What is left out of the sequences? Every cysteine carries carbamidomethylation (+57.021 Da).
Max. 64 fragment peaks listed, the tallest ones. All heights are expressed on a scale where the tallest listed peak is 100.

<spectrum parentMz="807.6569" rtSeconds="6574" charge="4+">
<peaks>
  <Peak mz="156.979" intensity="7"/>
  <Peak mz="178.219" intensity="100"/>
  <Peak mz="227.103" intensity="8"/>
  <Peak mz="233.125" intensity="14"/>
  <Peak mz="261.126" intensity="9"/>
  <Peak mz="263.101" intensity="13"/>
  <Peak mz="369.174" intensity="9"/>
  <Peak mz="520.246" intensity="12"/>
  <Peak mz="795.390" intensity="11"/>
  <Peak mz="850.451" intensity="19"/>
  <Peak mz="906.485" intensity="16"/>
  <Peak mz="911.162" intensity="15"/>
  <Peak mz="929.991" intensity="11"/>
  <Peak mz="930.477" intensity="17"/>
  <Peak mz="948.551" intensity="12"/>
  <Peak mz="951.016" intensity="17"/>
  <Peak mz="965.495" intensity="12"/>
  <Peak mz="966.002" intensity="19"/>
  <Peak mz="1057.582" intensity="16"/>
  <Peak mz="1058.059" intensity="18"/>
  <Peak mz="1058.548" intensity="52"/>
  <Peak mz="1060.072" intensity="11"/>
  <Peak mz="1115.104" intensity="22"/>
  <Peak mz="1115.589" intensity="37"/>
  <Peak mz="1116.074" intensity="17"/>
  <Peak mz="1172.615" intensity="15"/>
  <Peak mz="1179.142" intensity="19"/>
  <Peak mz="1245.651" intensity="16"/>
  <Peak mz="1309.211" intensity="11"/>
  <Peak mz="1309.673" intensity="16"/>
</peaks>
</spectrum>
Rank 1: FDYSPEFLLWALRPPGWLPQWHCGVR - 90%
Elemental formula: C156H215N39O35S; Theoretical neutral mass: 3226.5964 Da; Precursor mass error: +0.7 ppm; Cleavages seen: 8 of 25; Organism: Homo sapiens; Neutral mass: 3226.598 Da
What each peak is: b2 263.101, y8 2+ 520.246, y13 2+ 795.390, y15 2+ 929.991, y16 2+ 965.495, y16 2+ iso1 966.002, y17 2+ 1058.548, y18 2+ 1115.104, y21 2+ 1309.673

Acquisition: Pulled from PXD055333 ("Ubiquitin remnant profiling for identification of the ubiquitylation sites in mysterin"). The origin of the sample is Homo sapiens. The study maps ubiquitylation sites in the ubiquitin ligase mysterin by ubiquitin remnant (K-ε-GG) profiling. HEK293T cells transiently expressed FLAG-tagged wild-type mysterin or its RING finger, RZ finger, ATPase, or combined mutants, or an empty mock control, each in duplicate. The sample: strain: HEK293T; material: cells; genotype: mysterin RING finger and RZ finger mutant (H4014N/H4509A) overexpression; extract: K-ε-GG ubiquitin remnant peptide enrichment. The enzyme used for digestion was trypsin. Spectra were acquired by HCD fragmentation; the instrument was Orbitrap Fusion Lumos.